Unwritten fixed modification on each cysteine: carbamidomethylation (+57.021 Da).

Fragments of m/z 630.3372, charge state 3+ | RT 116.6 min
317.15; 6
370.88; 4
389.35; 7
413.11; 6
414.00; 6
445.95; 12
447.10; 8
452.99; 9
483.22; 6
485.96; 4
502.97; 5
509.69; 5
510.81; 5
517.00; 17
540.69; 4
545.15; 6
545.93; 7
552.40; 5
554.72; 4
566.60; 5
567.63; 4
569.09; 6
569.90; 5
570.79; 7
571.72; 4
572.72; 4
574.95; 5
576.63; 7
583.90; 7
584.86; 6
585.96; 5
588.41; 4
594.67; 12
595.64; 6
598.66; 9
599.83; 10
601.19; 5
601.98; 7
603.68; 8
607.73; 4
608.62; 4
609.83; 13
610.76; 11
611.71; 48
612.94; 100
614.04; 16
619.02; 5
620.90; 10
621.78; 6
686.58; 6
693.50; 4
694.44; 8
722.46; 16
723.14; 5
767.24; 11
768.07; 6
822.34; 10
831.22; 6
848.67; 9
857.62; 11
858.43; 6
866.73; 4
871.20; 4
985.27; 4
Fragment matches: b13++ (722.46) | y14++ (767.24) | b15++ or y15-H2O++ (822.34) | y8++ (452.99) | y3 (317.15)
Shortlist: {"[Formyl]-QAQFLLAAIQM[Oxidation]IAEAAR": "80%", "something else": "20%"}
Neutral mass: 1887.990 Da

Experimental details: The digest was prepared with trypsin. For these spectra the fragmentation method was CID. MS2 resolution: low (0.5 m/z tolerance).